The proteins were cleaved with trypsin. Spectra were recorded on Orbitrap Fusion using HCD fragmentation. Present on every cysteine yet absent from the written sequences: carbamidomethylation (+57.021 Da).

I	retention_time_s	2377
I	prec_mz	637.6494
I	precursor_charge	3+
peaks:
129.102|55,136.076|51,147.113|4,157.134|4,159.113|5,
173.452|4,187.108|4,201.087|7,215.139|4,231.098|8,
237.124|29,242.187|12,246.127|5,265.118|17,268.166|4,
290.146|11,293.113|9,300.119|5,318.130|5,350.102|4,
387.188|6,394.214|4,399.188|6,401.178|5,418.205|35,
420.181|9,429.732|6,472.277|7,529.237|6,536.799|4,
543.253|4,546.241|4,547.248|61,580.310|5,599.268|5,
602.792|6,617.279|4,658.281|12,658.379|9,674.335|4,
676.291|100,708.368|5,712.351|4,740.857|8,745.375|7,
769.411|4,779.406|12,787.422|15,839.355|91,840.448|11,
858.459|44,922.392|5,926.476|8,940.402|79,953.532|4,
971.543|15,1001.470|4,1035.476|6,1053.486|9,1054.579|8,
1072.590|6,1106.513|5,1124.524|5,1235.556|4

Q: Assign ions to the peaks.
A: {"676.291": "y5", "839.355": "y6", "940.402": "y7", "547.248": "y4", "136.076": "immonium Y", "858.459": "b8", "418.205": "y3", "237.124": "int TY-CO", "265.118": "int TY", "971.543": "b9", "787.422": "b7", "242.187": "b2", "658.281": "y5-H2O", "290.146": "y2", "840.448": "b8-H2O", "293.113": "int YE", "1053.486": "y8", "658.379": "b6", "420.181": "y6++", "1054.579": "b10-H2O", "231.098": "int TE", "472.277": "b4", "201.087": "int EA", "529.237": "y4-H2O", "1072.590": "b10", "1035.476": "y8-H2O", "429.732": "b8++", "387.188": "int SVEA", "1106.513": "y9-H2O", "401.178": "y3-NH3", "300.119": "int TES-H2O", "1124.524": "y9", "159.113": "int SV-CO", "318.130": "int TES", "922.392": "y7-H2O", "215.139": "int LT", "187.108": "int SV", "394.214": "b7++", "769.411": "b7-H2O", "1235.556": "y10-H2O", "674.335": "b12-NH3++", "536.799": "b10++", "953.532": "b9-H2O", "543.253": "int EEQR"}

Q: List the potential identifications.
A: IKTESVEALTYEEQRD
Estimated confidence: 98%
Another precursor seems to contribute: DSM(+15.99)FAQYGGGVK, 2+, precursor 638.29. Ions: y1 147.113, b3 350.102, y6 580.310, y7 708.368, y8 779.406, y9 926.476